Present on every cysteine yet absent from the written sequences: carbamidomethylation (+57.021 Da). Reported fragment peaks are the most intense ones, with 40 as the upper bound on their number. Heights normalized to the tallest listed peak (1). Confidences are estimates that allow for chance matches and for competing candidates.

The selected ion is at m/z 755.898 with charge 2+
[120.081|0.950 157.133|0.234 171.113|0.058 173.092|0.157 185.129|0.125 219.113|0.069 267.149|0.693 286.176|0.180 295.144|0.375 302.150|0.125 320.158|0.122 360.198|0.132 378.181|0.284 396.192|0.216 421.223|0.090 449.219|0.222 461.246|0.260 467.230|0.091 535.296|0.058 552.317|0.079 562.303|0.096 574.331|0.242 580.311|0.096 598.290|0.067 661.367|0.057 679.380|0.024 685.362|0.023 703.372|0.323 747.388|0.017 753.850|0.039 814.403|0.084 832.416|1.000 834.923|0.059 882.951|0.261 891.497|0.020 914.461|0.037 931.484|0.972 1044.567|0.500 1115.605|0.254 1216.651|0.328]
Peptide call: FFTALVEELTNAR
How sure: near certain, 99%
Monoisotopic mass: 1509.7827 Da
Explained intensity: 92%
From protein: Hypoxanthine phosphoribosyltransferase (hprt-1, Q9NF11)
Location: 71-83
Species: Caenorhabditis elegans
Precursor neutral mass: 1509.781 Da
Residues whose order the peaks leave open: N11-R13
Fragment ions:
832.416 → y7
931.484 → y8
120.081 → imm F
267.149 → a2
1044.567 → y9
295.144 → b2
1216.651 → y11
703.372 → y6
378.181 → b3-H2O
461.246 → y4
1115.605 → y10
574.331 → y5
157.133 → int. AL-CO
449.219 → b4-H2O
396.192 → b3
286.176 → int. TAL
173.092 → int. TA
360.198 → y3
302.150 → int. FTA-H2O
185.129 → int. AL
320.158 → int. FTA
562.303 → b5-H2O
580.311 → b5
467.230 → b4
814.403 → y7-H2O
552.317 → a5
661.367 → b6-H2O
914.461 → y8-NH3
679.380 → b6
685.362 → y6-H2O
747.388 → precursor-NH3²⁺

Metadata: This one is from Caenorhabditis elegans. Recorded for this sample: material: whole worms; extract: tryptic digest of worm lysate. Digestion: trypsin. The mass spectrometer was Q Exactive.